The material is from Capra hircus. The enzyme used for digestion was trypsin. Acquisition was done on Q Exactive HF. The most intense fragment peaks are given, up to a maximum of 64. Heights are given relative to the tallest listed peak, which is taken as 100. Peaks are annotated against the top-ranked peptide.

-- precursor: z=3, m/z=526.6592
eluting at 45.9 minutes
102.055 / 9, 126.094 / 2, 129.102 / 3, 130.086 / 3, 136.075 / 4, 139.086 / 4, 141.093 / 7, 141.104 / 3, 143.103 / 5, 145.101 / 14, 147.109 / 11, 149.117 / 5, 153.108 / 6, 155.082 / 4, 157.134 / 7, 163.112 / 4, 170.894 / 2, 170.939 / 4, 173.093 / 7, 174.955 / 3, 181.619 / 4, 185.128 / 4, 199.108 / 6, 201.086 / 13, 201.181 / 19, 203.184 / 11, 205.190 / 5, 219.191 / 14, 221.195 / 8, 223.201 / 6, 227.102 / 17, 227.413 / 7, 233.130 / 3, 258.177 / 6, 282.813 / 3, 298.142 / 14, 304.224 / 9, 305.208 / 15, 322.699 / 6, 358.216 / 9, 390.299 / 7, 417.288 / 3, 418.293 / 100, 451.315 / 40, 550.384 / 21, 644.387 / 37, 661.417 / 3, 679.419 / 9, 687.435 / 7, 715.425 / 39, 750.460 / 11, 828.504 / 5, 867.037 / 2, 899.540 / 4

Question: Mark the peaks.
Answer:
ion	m/z
y1+ +K(+304.21)	451.315
y2+ +V	550.384
y3+ +E	679.419
y4+ +A	750.460
b1+ +(+304.21)-L	418.293
b3+ +PE	644.387
b4+ +A	715.425
b5+ +I	828.504
b6+ +A	899.540
y3-H2O+	661.417
a1+	390.299
int AI-CO	157.134
int AI	185.128
int PE-CO	199.108
int EA	201.086
int PE	227.102
immonium E	102.055
intact tag	305.208

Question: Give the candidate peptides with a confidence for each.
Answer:
#1 (+304.21)-LPEAIAEVK(+304.21)	0.99

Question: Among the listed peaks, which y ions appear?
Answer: y1, y2, y3 and y4.

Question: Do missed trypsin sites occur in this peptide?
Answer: The peptide contains none.

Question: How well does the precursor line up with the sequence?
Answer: From the calculated m/z, 526.6623, an error of -5.8 ppm follows.

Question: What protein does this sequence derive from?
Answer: Glyoxylate reductase/hydroxypyruvate reductase (A0A8C2PI99), residues 126 to 134; number of other genes with the same peptide: 3.